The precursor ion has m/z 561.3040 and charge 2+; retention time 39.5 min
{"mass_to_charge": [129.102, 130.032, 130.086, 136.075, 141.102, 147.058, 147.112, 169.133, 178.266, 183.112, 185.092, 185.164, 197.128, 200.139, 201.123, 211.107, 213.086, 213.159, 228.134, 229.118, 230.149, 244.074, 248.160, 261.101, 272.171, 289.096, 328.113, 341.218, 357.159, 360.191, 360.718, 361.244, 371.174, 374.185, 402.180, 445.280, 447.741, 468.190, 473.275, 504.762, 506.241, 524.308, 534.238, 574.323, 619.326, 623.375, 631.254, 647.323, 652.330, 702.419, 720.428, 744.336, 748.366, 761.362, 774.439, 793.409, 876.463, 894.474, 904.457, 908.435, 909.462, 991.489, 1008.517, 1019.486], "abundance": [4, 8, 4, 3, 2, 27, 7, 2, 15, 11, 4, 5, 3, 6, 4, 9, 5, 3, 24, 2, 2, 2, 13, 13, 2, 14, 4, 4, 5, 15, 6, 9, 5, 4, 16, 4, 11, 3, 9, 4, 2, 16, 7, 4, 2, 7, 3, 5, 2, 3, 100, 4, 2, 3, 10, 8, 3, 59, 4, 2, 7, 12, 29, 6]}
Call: INC(pam)PVYITK (prob. 90%)
Mods: propionamide on C3
Molecular formula: C51H84N12O14S
Matched intensity: 73%
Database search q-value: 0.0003
Protein match: Dihydropyrimidinase-related protein 1 (CRMP1, A0A2I3MUP5)
Location: 360-368
Order taken from the database: none
Labelled peaks:
147.112	y1
248.160	y2
361.244	y3
524.308	y4
623.375	y5
720.428	y6
360.718	y6²⁺
894.474	y7
447.741	y7²⁺
1008.517	y8
504.762	y8²⁺
228.134	b2
402.180	b3
761.362	b6
129.102	y1-H2O
130.086	y1-NH3
230.149	y2-H2O
702.419	y6-H2O
876.463	y7-H2O
991.489	y8-NH3
211.107	b2-NH3
744.336	b6-NH3
200.139	a2
374.185	a3
169.133	int(PV-CO)
197.128	int(PV)
261.101	int(NC(pam)-CO)
289.096	int(NC(pam))
360.191	int(PVY)
371.174	int(C(pam)PV)
473.275	int(PVYI)
534.238	int(C(pam)PVY)
574.323	int(PVYIT)
136.075	imm(Y)

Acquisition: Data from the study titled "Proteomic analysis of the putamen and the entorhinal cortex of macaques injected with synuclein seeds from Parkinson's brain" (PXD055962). Conditions of this sample: organism: Papio (baboon). Protein cleavage by trypsin. Mass spectrometer: Orbitrap Fusion Lumos. Fragmentation method: HCD.